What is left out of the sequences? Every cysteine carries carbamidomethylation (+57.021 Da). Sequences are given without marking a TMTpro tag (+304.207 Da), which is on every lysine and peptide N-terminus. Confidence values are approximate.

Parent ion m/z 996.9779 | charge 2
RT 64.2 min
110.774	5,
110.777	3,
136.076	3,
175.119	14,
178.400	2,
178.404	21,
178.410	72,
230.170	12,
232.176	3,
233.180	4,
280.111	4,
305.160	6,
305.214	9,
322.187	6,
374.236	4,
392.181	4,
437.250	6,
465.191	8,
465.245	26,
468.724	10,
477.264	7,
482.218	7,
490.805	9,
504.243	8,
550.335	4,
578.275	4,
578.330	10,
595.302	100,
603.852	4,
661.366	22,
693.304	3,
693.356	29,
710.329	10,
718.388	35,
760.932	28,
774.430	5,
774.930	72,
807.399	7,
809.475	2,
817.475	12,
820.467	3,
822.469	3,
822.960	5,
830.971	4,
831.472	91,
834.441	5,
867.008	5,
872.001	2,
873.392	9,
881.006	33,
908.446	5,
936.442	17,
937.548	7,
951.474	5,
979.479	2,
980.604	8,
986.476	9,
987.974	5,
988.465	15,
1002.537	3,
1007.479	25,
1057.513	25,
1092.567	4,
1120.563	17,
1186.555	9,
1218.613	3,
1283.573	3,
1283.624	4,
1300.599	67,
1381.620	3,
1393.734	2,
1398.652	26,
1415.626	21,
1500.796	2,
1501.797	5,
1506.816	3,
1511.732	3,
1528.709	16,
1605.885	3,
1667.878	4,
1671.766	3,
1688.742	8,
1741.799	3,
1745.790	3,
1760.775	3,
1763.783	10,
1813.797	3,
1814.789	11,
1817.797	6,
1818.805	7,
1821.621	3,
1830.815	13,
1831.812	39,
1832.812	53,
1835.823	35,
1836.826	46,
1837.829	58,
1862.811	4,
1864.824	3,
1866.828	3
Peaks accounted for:
- 175.12: y1 +R
- 322.19: y2 +F
- 482.22: y3 +C
- 595.30: y4 +I
- 710.33: y5 +D
- 873.39: y6 +Y
- 986.48: y7 +L
- 1057.51: y8 +A
- 1186.56: y9 +E
- 1300.60: y10 +N
- 1415.63: y11 +D
- 1528.71: y12 +I
- 465.25: b1 +C
- 578.33: b2 +I
- 693.36: b3 +D
- 807.40: b4 +N
- 936.44: b5 +E
- 1007.48: b6 +A
- 1120.56: b7 +L
- 1283.62: b8 +Y
- 1398.65: b9 +D
- 1511.73: b10 +I
- 1671.77: b11 +C
- 305.16: y2-NH3
- 465.19: y3-NH3
- 578.28: y4-NH3
- 693.30: y5-NH3
- 1283.57: y10-NH3
- 1381.62: b9-NH3
- 437.25: a1
- 550.34: a2
- 908.45: a5
- 979.48: a6
- 1092.57: a7
- 987.97: precursor-H2O²⁺
- 988.47: precursor-NH3²⁺
- 392.18: internal LYD
- 136.08: imm. Y
- 305.21: cleaved tag
Peptide candidates:
* CIDNEALYDICFR, probability 0.99
Mods: only the fixed ones
Elemental formula: C80[13C]7H134N20[15N]2O27S2
Monoisotopic mass: 1991.9406 Da
Precursor mass error: +0.3 ppm
Matched intensity: 39%
Cleavages seen: 12 of 12
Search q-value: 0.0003
Observed mass: 1991.941 Da
Cleavage: one end was not made by the enzyme

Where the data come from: Sample species: Homo sapiens. Recorded for this sample: strain: HCT116; material: cell lysate; extract: soluble fraction after 48-58 °C heat gradient; multiplexed treatments: water control, O-acetyl-ADP-ribose, ADP-ribose, nicotinamide, NAD, AMP (1 mM each). Enzymatic digestion was performed using trypsin. The instrument in this experiment was Orbitrap Fusion Lumos; ions were fragmented by HCD.